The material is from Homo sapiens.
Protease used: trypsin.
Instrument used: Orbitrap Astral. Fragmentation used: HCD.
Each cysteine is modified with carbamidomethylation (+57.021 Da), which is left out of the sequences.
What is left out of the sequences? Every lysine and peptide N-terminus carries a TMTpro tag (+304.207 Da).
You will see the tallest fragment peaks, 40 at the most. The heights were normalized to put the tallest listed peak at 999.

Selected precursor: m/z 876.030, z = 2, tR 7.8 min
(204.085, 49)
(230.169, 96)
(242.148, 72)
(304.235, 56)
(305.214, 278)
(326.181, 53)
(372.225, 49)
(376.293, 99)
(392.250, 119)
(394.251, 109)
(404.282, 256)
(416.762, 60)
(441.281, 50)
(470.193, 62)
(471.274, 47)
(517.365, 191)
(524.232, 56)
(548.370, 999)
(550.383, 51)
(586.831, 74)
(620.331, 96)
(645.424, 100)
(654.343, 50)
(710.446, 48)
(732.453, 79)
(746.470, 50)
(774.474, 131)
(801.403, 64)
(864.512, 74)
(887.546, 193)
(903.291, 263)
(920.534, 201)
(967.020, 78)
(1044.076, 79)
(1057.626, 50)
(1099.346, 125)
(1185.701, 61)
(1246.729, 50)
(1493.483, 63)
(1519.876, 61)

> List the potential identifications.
{"VLQEITSQPK": "99%"}

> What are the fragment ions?
int. LQ: 242.148
whole tag: 305.214
a1+: 376.293
b1+: 404.282
b2+: 517.365
y2+: 548.370
b3+: 645.424
a4+: 746.470
b4+: 774.474
y5+: 864.512
b5+: 887.546
b7-H2O+: 1057.626
b8-H2O+: 1185.701

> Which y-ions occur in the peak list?
y2 and y5.

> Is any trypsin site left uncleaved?
No site was missed.

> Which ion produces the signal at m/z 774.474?
The ion observed at m/z 774.474 is b4+. It represents the first 4 residues (VLQE), charge 1+.

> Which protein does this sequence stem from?
Cullin-associated NEDD8-dissociated protein 1 (CAND1, Q86VP6), residues 895 to 904.